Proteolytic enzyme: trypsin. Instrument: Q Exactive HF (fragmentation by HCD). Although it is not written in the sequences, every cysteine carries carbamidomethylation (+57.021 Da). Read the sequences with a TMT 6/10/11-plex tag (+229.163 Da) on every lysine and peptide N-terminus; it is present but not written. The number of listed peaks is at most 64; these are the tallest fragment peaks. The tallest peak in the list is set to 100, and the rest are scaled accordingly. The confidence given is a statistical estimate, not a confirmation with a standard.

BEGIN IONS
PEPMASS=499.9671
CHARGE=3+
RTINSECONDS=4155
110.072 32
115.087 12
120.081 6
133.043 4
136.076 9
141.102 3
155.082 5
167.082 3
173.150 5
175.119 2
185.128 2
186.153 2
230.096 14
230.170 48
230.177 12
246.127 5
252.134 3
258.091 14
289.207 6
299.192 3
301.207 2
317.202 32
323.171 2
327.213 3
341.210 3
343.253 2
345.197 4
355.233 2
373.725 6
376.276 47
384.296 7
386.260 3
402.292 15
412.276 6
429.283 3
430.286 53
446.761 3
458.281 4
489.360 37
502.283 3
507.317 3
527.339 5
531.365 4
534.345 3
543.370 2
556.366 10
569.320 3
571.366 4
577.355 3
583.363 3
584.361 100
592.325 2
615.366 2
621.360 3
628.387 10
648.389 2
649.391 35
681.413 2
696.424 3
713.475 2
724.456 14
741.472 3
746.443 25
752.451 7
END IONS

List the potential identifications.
{"SLPGPAPCLK": "confident, 99%"}

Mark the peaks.
y1 +K (376.276), y2 +L (489.360), y3 +C (649.391), y4 +P (746.443), y4++ (373.725), b1 +S (317.202), b2 +L (430.286), b3 +P (527.339), b4 +G (584.361), b5 +P (681.413), b6 +A (752.451), b2-H2O (412.276), a1 (289.207), a2 (402.292), a4 (556.366), a6 (724.456), int PG (155.082), int PC-CO (230.096), int PGP (252.134), int PC (258.091), int PGPA (323.171), immonium C(cam) (133.043), tag ion (230.170)

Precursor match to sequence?
We calculate m/z 499.9670, so the error is +0.3 ppm.

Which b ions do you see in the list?
b1, b2, b3, b4, b5 and b6.